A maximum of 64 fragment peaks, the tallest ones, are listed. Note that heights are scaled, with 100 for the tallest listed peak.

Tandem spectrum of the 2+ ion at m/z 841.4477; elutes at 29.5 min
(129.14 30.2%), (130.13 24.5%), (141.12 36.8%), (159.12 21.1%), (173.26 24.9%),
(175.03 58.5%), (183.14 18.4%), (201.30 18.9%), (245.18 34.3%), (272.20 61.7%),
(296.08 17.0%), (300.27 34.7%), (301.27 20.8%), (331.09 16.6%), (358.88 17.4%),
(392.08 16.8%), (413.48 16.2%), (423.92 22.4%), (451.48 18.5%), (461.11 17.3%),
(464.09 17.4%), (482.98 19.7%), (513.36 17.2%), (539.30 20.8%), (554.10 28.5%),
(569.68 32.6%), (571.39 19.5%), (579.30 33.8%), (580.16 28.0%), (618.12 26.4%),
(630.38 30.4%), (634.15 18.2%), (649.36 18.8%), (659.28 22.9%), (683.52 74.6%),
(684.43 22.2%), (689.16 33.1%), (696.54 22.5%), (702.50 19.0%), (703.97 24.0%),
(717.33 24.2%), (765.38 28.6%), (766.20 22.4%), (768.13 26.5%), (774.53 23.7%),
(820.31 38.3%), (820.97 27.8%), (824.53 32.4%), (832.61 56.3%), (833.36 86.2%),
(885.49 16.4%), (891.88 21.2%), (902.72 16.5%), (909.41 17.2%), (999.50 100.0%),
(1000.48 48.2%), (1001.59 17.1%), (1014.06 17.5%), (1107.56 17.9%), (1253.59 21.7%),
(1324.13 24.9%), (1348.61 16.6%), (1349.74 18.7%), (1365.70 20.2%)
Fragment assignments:
mz,ion
175.03,y1
461.11,y4
774.53,y7
902.72,y8
999.50,y9
300.27,b2
413.48,b3
683.52,b5
1107.56,b9
245.18,y2-NH3
885.49,y8-NH3
1365.70,y12-NH3
272.20,a2
832.61,p-H2O²⁺
833.36,p-NH3²⁺
159.12,Imm-W
684.43,b5 isotope
1000.48,y9 isotope
Proposed peptides:
* IWLNRPQAQNAQSR | high, 99%
Formula: C72H116N26O21; Precursor error: +0.0 ppm; Matched intensity: 40%; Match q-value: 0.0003; Precursor neutral mass: 1680.881 Da; Residues whose order the peaks leave open: I1-W2, N4-R5, A8-Q9, A11-S13

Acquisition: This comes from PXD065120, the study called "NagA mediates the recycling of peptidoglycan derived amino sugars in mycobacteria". Derived from Mycolicibacterium smegmatis. The sample: material: whole cells; medium: Middlebrook 7H9; time: mid-exponential phase (OD600 0.8); genotype: nagA deletion mutant. Protease: trypsin. MS used: Orbitrap Fusion. The fragment scans are low resolution (about ±0.5 m/z).